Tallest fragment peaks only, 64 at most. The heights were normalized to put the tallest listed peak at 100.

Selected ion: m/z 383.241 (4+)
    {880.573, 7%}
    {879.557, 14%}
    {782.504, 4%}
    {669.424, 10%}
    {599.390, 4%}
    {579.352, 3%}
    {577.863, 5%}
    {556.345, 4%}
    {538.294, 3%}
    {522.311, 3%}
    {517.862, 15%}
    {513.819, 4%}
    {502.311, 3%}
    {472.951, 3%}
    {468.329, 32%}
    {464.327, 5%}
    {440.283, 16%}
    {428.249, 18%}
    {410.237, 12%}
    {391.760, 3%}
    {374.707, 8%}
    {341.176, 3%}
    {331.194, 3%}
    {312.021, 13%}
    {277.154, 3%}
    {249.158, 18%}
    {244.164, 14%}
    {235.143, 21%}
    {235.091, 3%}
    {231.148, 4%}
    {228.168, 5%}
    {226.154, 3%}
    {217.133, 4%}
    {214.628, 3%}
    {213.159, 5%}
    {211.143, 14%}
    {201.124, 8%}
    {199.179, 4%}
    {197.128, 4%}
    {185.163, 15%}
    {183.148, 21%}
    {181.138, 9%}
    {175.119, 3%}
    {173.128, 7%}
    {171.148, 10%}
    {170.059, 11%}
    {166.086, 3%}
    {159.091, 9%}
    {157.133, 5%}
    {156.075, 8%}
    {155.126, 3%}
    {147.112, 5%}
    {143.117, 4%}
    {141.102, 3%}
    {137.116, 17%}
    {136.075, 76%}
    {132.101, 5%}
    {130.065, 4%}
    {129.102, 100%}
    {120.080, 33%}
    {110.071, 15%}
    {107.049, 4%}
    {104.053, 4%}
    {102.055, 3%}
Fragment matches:
mz,ion
147.112,y1
244.164,y2
331.194,y3
428.249,y4
214.628,y4 2+
556.345,y5
669.424,y6
782.504,y7
391.760,y7 2+
879.557,y8
440.283,y8 2+
513.819,y9 2+
577.863,y10 2+
472.951,y12 3+
277.154,b2
129.102,y1-H2O
226.154,y2-H2O
410.237,y4-H2O
249.158,a2
120.080,Imm-F
136.075,Imm-Y
Best hit: IYVKFPLLKPSPK (confident, 99%)
Modified residues: none; Chemical formula: C77H124N16O16; Calculated monoisotopic mass: 1528.9381 Da; Explained intensity: 51%; Cleavages seen: 12 of 12; Neutral mass: 1528.935 Da

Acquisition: The specimen is from Homo sapiens. Fragmentation mode: HCD.